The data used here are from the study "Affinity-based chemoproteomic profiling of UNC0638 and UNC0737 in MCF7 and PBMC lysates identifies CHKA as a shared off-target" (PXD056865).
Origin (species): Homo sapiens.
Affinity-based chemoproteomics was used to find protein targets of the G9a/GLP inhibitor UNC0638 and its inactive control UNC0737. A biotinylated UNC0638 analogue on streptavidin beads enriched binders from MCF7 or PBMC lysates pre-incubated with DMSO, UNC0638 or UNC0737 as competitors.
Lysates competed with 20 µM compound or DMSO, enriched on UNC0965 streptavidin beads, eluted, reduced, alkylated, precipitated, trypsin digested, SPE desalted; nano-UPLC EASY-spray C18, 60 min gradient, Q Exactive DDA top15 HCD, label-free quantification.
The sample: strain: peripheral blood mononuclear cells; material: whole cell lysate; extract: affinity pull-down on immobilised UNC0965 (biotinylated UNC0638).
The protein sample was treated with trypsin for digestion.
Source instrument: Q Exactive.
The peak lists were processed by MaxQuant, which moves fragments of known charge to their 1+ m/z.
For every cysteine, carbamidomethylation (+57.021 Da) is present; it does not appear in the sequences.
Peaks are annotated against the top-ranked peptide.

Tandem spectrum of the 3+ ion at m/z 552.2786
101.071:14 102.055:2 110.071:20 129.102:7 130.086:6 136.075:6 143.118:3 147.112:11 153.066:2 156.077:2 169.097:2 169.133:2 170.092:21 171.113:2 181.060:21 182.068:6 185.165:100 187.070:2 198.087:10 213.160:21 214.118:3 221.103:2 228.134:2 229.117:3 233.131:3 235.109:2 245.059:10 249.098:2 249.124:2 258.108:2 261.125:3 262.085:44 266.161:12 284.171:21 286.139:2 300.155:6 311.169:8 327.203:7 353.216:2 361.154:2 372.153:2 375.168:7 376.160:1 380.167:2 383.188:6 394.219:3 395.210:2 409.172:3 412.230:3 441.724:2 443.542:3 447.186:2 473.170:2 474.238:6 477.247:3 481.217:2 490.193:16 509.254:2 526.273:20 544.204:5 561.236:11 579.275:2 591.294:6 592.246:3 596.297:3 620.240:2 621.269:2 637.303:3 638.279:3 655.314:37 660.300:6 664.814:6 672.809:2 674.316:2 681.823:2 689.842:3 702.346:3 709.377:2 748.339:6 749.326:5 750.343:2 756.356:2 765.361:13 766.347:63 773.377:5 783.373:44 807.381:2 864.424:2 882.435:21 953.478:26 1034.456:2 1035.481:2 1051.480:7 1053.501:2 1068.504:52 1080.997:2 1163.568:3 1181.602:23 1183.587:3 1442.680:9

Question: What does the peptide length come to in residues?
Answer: It contains 14 residues.

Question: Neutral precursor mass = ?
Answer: The value is 1653.814 Da, the product of (m/z − 1.00728) and 3.

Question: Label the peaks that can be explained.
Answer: 147.11 -> y1 +K; 284.17 -> y2 +H; 412.23 -> y3 +Q; 526.27 -> y4 +N; 655.31 -> y5 +E; 783.37 -> y6 +Q; 882.44 -> y7 +V; 441.72 -> y7^2; 953.48 -> y8 +A; 477.25 -> y8^2; 1068.50 -> y9 +D; 1181.60 -> y10 +L; 591.29 -> y10^2; 664.81 -> y11^2 +M(ox); 1442.68 -> y12 +N; 213.16 -> b2 +LV; 327.20 -> b3 +N; 474.24 -> b4 +M(ox); 702.35 -> b6 +LD; 773.38 -> b7 +A; 129.10 -> y1-18; 130.09 -> y1-17; 266.16 -> y2-18; 394.22 -> y3-18; 395.21 -> y3-17; 509.25 -> y4-17; 637.30 -> y5-18; 638.28 -> y5-17; 765.36 -> y6-18; 766.35 -> y6-17; 383.19 -> y6-18^2; 864.42 -> y7-18; 1051.48 -> y9-17; 1163.57 -> y10-18; 756.36 -> b7-17; 185.17 -> a2; 143.12 -> int. AV-28; 171.11 -> int. AV; 187.07 -> int. DA; 214.12 -> int. VN; 228.13 -> int. VQ; 229.12 -> int. LD; 233.13 -> int. M(ox)L-28; 258.11 -> int. QE; 261.13 -> int. M(ox)L; 262.09 -> int. NM(ox); 286.14 -> int. DAV; 300.16 -> int. LDA; 361.15 -> int. VNM(ox); 372.15 -> int. QEN; 375.17 -> int. NM(ox)L; 380.17 -> int. NQH; 447.19 -> int. M(ox)LDA; 490.19 -> int. NM(ox)LD; 101.07 -> imm. Q; 102.06 -> imm. E; 110.07 -> imm. H

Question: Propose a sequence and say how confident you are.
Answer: LVNM(ox)LDAVQENQHK, very high, 99%